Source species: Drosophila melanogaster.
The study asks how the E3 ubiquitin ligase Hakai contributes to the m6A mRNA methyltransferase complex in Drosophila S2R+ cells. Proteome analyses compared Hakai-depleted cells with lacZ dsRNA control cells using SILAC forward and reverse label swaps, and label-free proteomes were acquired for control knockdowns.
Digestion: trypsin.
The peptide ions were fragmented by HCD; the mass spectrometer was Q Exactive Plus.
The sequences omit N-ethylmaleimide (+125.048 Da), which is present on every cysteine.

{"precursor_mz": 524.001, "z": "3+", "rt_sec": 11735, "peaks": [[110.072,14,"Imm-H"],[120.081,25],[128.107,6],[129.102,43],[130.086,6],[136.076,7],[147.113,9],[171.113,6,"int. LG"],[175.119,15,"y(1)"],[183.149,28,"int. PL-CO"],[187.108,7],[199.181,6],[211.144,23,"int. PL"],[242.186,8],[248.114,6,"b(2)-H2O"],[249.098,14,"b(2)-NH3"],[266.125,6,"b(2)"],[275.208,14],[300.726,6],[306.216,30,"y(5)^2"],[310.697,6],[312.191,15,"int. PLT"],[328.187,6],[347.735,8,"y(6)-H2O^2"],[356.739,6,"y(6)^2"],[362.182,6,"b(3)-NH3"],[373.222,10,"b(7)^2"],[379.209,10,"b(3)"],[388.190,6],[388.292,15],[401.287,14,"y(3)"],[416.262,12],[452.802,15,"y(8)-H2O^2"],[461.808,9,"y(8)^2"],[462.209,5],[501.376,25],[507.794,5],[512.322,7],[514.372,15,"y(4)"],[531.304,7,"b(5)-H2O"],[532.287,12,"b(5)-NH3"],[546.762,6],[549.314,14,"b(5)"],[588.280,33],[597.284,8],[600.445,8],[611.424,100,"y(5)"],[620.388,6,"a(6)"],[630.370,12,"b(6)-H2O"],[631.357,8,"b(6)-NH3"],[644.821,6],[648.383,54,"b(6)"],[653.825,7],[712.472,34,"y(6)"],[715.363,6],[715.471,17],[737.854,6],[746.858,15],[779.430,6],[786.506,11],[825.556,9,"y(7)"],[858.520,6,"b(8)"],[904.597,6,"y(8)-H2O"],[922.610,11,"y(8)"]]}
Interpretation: QHILGVPLTPLLLR - almost certain, 99%
Modified residues: none | Chemical formula: C74H128N20O17 | Bond coverage: 10 of 13 | From protein: Protein rotatin homolog (ana3, A1Z8X3) | Position in protein: 560-573 | Taxon: Drosophila melanogaster